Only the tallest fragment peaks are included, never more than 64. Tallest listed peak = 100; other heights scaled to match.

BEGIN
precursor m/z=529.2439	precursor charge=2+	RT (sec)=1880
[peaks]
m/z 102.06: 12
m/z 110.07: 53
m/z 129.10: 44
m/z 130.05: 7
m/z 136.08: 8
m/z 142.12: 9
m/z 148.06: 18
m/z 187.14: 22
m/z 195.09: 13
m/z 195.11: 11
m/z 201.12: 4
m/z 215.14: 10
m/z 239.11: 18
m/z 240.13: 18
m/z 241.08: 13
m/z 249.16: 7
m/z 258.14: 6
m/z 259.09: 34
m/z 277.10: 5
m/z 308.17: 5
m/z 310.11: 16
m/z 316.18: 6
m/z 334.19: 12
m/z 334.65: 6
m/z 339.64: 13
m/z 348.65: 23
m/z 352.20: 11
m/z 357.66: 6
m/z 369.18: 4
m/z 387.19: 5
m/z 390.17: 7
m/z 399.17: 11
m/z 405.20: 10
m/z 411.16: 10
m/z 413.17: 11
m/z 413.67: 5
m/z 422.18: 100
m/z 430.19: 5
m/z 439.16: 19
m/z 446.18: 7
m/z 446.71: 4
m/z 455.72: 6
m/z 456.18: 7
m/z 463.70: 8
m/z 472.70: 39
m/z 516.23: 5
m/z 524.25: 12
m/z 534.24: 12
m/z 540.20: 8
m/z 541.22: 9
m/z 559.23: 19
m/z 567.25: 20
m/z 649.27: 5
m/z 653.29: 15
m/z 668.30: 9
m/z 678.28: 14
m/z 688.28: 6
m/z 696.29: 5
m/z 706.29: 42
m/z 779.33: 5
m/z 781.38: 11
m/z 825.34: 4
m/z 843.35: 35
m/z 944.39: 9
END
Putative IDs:
1) ITHGDEKEE [high, 99%]
Share of listed intensity explained: 69%
Cleavages seen: 8 of 8
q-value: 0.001
Measured neutral mass: 1056.473 Da
Termini: one end was not made by the enzyme
Residues the ladder does not order: none
Labelled peaks: 148.06 = y1, 277.10 = y2, 405.20 = y3, 534.24 = y4, 649.27 = y5, 706.29 = y6, 843.35 = y7, 422.18 = y7²⁺, 944.39 = y8, 472.70 = y8²⁺, 215.14 = b2, 352.20 = b3, 524.25 = b5, 653.29 = b6, 781.38 = b7, 455.72 = b8²⁺, 130.05 = y1-H2O, 259.09 = y2-H2O, 387.19 = y3-H2O, 516.23 = y4-H2O, 688.28 = y6-H2O, 825.34 = y7-H2O, 413.17 = y7-H2O²⁺, 413.67 = y7-NH3²⁺, 463.70 = y8-H2O²⁺, 334.19 = b3-H2O, 446.71 = b8-H2O²⁺, 187.14 = a2, 195.09 = internal-HG, 239.11 = internal-TH, 240.13 = internal-EK-H2O, 258.14 = internal-EK, 310.11 = internal-HGD, 411.16 = internal-THGD, 430.19 = internal-GDEK, 439.16 = internal-HGDE, 102.06 = imm. E, 110.07 = imm. H

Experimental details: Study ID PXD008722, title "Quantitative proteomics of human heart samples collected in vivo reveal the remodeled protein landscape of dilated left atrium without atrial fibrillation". This one is from Homo sapiens. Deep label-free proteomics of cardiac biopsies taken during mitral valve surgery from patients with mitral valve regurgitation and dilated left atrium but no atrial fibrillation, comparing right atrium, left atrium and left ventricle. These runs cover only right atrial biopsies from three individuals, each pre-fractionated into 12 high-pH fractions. Conditions of this sample: material: right atrium biopsy; clinical group: mitral valve regurgitation; fraction: 3. The proteins had been digested by trypsin. Instrument used: Q Exactive. Fragmentation used: HCD.